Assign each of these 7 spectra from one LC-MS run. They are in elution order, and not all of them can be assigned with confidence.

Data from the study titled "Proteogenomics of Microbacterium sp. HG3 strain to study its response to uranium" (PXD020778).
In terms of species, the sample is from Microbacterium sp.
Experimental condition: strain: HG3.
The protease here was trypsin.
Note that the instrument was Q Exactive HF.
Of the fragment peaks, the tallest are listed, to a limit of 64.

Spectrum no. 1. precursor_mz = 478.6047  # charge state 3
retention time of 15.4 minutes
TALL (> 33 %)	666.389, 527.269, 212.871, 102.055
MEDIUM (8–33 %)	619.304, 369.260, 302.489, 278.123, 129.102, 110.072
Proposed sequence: RLVPAEAAVSAHGR [low, 60%]
Neutral mass: 1432.792 Da
Identified fragments: 527.269 is y5; 369.260 is b3; 666.389 is b6; 102.055 is immonium E; 110.072 is immonium H

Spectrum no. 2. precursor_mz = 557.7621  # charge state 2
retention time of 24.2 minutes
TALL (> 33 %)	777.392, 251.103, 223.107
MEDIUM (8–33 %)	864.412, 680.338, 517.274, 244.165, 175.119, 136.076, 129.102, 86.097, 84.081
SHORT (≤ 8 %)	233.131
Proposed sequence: SYSPYENVR [high, 99%]
Elemental formula: C49H71N13O17; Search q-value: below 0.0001; Neutral mass: 1113.510 Da; Order taken from the database: S1-Y2, E6-V8
Identified fragments: 175.119 is y1; 517.274 is y4; 680.338 is y5; 777.392 is y6; 251.103 is b2; 223.107 is a2; 136.076 is immonium Y

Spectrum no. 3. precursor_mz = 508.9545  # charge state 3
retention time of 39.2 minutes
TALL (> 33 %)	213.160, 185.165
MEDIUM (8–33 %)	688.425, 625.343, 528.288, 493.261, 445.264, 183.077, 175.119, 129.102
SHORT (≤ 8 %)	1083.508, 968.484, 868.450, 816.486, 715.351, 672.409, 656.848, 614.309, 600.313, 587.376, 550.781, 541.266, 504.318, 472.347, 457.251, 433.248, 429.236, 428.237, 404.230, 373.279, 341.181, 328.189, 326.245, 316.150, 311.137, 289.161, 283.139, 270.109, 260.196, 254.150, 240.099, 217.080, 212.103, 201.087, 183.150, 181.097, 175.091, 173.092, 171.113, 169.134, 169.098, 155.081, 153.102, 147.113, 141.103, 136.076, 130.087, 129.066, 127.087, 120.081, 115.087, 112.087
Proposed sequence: IVLVDGPVTADGGRR [fairly high, 90%]
Elemental formula: C65H113N21O21; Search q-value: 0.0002; Neutral mass: 1523.842 Da; Order taken from the database: I1-V2, G6-D11, G12-R14
Identified fragments: 175.119 is y1; 445.264 is y4; 493.261 is y10^2; 550.781 is y11^2; 600.313 is y12^2; 656.848 is y13^2; 213.160 is b2; 326.245 is b3; 428.237 is y4-NH3; 614.309 is y6-NH3; 715.351 is y7-NH3; 968.484 is y10-NH3; 1083.508 is y11-NH3; 185.165 is a2; 127.087 is int. GP-CO; 155.081 is int. GP; 173.092 is int. TA; 254.150 is int. GPV; 270.109 is int. DGP; 328.189 is int. LVD; 541.266 is int. PVTADG; 112.087 is immonium R-NH3

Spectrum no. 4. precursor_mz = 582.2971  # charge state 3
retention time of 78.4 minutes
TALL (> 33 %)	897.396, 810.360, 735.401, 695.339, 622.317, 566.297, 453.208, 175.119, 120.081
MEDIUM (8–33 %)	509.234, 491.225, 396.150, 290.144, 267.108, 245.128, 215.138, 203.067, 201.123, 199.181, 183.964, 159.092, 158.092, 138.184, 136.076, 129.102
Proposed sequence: EHELLLLSDEIYDR [high, 99%]
Elemental formula: C77H121N19O27; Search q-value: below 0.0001; Neutral mass: 1743.869 Da; Order taken from the database: E1-H2
Identified fragments: 175.119 is y1; 290.144 is y2; 453.208 is y3; 566.297 is y4; 695.339 is y5; 810.360 is y6; 897.396 is y7; 267.108 is b2; 396.150 is b3; 509.234 is b4; 622.317 is b5; 735.401 is b6; 158.092 is y1-NH3; 491.225 is b4-H2O; 201.123 is int. LS; 203.067 is int. SD; 136.076 is immonium Y

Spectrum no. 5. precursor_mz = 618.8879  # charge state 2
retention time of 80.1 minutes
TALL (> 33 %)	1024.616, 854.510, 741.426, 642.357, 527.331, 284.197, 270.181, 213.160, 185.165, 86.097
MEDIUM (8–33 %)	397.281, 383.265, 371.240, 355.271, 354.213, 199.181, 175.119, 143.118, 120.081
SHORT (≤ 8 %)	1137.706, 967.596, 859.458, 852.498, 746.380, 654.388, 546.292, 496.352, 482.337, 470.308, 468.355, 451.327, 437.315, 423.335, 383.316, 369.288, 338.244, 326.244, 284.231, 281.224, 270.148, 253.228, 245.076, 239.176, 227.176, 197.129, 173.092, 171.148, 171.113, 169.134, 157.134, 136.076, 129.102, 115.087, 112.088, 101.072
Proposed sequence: VLGLLVDGVPVR [high, 99%]
Elemental formula: C57H101N15O15; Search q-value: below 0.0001; Neutral mass: 1235.761 Da; Order taken from the database: P10-V11
Identified fragments: 175.119 is y1; 371.240 is y3; 470.308 is y4; 527.331 is y5; 642.357 is y6; 741.426 is y7; 854.510 is y8; 967.596 is y9; 1024.616 is y10; 1137.706 is y11; 213.160 is b2; 270.181 is b3; 383.265 is b4; 496.352 is b5; 354.213 is y3-NH3; 185.165 is a2; 355.271 is a4; 468.355 is a5; 143.118 is int. LG-CO; 169.134 is int. VP-CO; 171.113 is int. LG; 197.129 is int. VP; 199.181 is int. LL-CO; 227.176 is int. LL; 284.197 is int. LGL; 326.244 is int. LLV; 397.281 is int. LGLL; 86.097 is immonium L/I; 112.088 is immonium R-NH3

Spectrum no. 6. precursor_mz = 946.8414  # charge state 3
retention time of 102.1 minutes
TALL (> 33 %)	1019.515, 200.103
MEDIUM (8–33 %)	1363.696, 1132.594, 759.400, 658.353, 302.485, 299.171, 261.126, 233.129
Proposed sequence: AQVVAYLIHSPALLDDLPYTPEGVTR [low, 60%]
Neutral mass: 2837.502 Da
Identified fragments: 658.353 is y6; 759.400 is y7; 1019.515 is y9; 1132.594 is y10; 200.103 is b2; 299.171 is b3; 233.129 is int. PY-CO; 261.126 is int. PY

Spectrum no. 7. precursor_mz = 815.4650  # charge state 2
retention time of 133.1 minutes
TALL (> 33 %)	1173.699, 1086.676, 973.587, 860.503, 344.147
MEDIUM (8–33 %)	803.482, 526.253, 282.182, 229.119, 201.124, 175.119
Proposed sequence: VEDLSIIGTVMLALR [high, 99%]
Elemental formula: C72H128N18O22S; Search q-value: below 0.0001; Neutral mass: 1628.915 Da; Order taken from the database: V1-E2, T9-L14
Identified fragments: 175.119 is y1; 803.482 is y7; 860.503 is y8; 973.587 is y9; 1086.676 is y10; 1173.699 is y11; 229.119 is b2; 344.147 is b3; 526.253 is b5-H2O; 201.124 is a2